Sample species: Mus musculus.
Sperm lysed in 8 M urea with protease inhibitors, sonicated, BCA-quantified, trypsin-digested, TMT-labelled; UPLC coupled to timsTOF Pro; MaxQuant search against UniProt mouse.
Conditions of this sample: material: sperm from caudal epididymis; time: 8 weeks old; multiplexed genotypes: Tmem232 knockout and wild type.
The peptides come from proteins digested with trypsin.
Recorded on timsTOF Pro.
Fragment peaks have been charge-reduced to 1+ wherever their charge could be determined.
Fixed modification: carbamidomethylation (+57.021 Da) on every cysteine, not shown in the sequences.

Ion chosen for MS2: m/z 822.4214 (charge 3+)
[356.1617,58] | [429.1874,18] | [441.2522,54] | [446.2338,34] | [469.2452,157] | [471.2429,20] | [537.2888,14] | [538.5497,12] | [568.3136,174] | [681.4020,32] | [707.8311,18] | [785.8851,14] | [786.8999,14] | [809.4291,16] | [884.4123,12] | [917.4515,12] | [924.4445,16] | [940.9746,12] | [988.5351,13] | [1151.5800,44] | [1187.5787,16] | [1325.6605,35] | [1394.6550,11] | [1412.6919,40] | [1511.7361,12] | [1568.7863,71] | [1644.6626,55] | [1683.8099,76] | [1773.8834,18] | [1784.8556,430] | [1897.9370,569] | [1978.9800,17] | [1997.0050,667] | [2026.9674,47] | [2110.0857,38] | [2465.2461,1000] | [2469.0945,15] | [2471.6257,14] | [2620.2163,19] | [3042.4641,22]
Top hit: [Gln->pyro-Glu]-QLMIVITDGVSHDRDKLDEAAR
Chance of being right: 99%
Molecular formula: C104H173N31O36S | Monoisotopic mass: 2464.2380 Da | Precursor mass error: +1.8 ppm | Intensity explained: 91% | Cleavages seen: 12 of 21 | Organism: Mus musculus | Measured neutral mass: 2464.242 Da | Order not fixed by the main ion series: Q1-M3, H12-D13, D15-D18, E19-R22
Fragment assignments: 356.1617 [b3]; 441.2522 [a4]; 446.2338 [y4]; 469.2452 [b4]; 537.2888 [y9^2]; 568.3136 [b5]; 681.4020 [b6]; 884.4123 [y16-NH3^2]; 917.4515 [y8]; 940.9746 [y17-NH3^2]; 1325.6605 [y11]; 1394.6550 [y12-H2O]; 1412.6919 [y12]; 1511.7361 [y13]; 1568.7863 [y14]; 1683.8099 [y15]; 1773.8834 [b16-H2O]; 1784.8556 [y16]; 1897.9370 [y17]; 1978.9800 [y18-H2O]; 1997.0050 [y18]; 2110.0857 [y19]; 2465.2461 [precursor]